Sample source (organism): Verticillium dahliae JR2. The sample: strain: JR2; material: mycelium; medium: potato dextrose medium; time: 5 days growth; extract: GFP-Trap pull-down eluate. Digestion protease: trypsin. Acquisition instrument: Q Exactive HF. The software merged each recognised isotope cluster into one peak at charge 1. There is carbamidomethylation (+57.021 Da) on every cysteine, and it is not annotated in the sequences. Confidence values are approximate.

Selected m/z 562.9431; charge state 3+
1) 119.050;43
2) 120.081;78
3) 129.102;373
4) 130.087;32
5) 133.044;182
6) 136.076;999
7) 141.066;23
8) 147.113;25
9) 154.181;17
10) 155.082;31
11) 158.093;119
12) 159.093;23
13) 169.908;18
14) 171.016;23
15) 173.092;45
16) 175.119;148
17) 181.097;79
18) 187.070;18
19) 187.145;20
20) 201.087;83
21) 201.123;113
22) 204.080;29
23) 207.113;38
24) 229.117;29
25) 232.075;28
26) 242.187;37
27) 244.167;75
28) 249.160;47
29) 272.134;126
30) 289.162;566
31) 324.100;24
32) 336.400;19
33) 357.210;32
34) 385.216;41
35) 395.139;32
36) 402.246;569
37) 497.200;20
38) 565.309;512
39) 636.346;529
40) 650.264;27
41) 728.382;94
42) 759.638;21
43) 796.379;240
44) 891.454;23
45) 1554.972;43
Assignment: LKDLEEYCAYLGGR [secure, 98%]
Mods: only the fixed ones
Matched intensity: 79%
Bonds covered: 9 of 13
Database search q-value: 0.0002
Protein match: Tryptophan synthase (BJF96_g1272, A0A2J8E7Z8)
Residues: 250-263
Annotated peaks: y1 (175.119); y3 (289.162); y4 (402.246); y5 (565.309); y6 (636.346); y7 (796.379); b2 (242.187); b3 (357.210); b6 (728.382); b7 (891.454); y1-NH3 (158.093); y3-NH3 (272.134); y4-NH3 (385.216); DL-CO internal (201.123); CA-CO internal (204.080); DL internal (229.117); CA internal (232.075); YC internal (324.100); YCA internal (395.139); imm C(cam) (133.044); imm Y (136.076)